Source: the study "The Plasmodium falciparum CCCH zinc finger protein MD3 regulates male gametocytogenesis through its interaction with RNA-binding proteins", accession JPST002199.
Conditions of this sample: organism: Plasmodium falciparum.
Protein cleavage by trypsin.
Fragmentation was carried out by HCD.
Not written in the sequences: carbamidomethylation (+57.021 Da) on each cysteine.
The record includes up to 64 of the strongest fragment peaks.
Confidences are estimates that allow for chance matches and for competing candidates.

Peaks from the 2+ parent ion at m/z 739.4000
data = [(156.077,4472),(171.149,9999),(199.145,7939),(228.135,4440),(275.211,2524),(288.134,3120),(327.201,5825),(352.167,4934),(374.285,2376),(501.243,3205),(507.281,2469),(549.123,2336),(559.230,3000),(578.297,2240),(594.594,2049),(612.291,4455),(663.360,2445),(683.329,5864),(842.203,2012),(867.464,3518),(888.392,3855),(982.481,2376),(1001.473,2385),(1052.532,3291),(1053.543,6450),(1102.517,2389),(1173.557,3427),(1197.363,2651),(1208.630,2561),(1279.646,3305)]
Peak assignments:
ion	m/z
y1 +H	156.077
y4 +HRY	612.291
y5 +A	683.329
y7 +AL	867.464
y9 +AN	1052.532
y11 +GV	1208.630
y12 +A	1279.646
b2 +VV	199.145
b4 +AG	327.201
a2	171.149
int. VAG	228.135
Best candidate: VVAGVANALAHRYH
Match probability: 90%
Alternative assignments: none close
Precursor mass error: -6.4 ppm; Explained intensity: 50%; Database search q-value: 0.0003; Measured neutral mass: 1476.785 Da; Order not fixed by the main ion series: A6-N7, A8-L9, H11-Y13
Probably co-isolated: GTFATLSELHCDK, charge 2, m/z 739.85; its peaks: y4 559.230, y8 1001.473, y9 1102.517, y10 1173.557